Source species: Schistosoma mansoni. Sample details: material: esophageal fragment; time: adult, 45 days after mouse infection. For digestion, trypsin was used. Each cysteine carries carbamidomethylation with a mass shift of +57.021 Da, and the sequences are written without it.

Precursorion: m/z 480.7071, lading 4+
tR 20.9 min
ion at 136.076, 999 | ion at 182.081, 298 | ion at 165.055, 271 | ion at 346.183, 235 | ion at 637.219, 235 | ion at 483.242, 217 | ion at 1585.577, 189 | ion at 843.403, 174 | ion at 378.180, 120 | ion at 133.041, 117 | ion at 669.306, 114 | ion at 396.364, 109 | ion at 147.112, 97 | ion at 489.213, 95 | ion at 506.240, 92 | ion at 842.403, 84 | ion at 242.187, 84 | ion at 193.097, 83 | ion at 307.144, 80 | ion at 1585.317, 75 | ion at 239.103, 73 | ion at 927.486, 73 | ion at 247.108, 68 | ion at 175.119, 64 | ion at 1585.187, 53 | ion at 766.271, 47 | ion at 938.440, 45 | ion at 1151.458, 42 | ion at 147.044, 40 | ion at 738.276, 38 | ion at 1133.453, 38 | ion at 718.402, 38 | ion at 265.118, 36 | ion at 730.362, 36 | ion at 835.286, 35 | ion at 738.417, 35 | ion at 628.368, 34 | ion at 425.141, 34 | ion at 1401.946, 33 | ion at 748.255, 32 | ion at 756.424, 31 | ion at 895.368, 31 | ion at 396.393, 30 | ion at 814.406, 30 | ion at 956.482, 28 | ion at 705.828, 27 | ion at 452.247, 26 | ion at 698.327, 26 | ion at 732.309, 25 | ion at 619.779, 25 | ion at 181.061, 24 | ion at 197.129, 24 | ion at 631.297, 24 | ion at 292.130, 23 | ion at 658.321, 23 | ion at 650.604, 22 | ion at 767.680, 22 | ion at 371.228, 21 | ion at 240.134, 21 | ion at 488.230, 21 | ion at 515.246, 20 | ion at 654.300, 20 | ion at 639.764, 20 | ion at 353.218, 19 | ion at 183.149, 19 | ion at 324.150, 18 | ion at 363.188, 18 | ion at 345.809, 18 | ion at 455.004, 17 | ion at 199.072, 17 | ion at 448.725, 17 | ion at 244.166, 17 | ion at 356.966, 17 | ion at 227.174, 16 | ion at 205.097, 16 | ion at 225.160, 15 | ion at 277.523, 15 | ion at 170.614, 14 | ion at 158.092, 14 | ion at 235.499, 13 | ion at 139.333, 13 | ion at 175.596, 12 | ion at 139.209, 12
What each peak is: 136.076 = Y immonium | 182.081 = y1 | 225.160 = b2-NH3 | 239.103 = y2 | 242.187 = b2 | 353.218 = b3-H2O | 371.228 = b3 | 425.141 = internal-DHDG | 483.242 = b4-NH3 | 515.246 = internal-EEKQ | 628.368 = b5 | 637.219 = internal-PDHDGD | 738.417 = b6-H2O | 756.424 = b6
Hits:
#1 LKEEKQPDHDGDECGY	90%
Modified residues: only the fixed ones
Chemical formula: C79H118N22O32S
Intensity explained: 38%
Bond coverage: 6 of 15
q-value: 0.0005